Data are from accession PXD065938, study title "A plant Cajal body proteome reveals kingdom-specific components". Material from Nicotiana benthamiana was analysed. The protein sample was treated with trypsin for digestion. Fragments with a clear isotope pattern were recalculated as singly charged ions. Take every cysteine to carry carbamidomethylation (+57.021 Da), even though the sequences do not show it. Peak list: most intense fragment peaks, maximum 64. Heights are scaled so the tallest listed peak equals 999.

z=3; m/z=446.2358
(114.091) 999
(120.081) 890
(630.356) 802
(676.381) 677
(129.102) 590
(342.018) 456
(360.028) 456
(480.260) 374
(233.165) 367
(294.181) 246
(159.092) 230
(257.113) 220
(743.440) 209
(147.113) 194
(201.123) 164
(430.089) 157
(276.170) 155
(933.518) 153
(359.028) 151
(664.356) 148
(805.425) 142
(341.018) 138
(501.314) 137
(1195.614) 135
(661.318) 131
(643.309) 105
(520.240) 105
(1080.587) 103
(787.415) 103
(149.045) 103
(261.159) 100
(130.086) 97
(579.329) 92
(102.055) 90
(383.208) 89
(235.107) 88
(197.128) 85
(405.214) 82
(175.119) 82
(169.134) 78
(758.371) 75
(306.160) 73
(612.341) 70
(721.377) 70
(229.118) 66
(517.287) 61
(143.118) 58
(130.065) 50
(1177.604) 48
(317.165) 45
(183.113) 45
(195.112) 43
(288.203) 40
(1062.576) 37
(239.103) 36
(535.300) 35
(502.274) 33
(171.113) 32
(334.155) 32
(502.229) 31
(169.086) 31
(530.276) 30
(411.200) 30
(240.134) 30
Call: (ac)-VDFKEPVWFK (80%)
Labelled peaks: 147.113 y1; 294.181 y2; 480.260 y3; 579.329 y4; 676.381 y5; 805.425 y6; 933.518 y7; 1080.587 y8; 1195.614 y9; 257.113 b2; 661.318 b5; 758.371 b6; 129.102 y1-H2O; 130.086 y1-NH3; 276.170 y2-H2O; 787.415 y6-H2O; 1062.576 y8-H2O; 1177.604 y9-H2O; 239.103 b2-H2O; 643.309 b5-H2O; 114.091 a1; 229.118 a2; 169.134 PV-CO internal; 197.128 PV internal; 306.160 WF-CO internal; 334.155 WF internal; 383.208 PVW internal; 405.214 FKE internal; 520.240 DFKE internal; 530.276 PVWF internal; 102.055 immonium E; 120.081 immonium F; 159.092 immonium W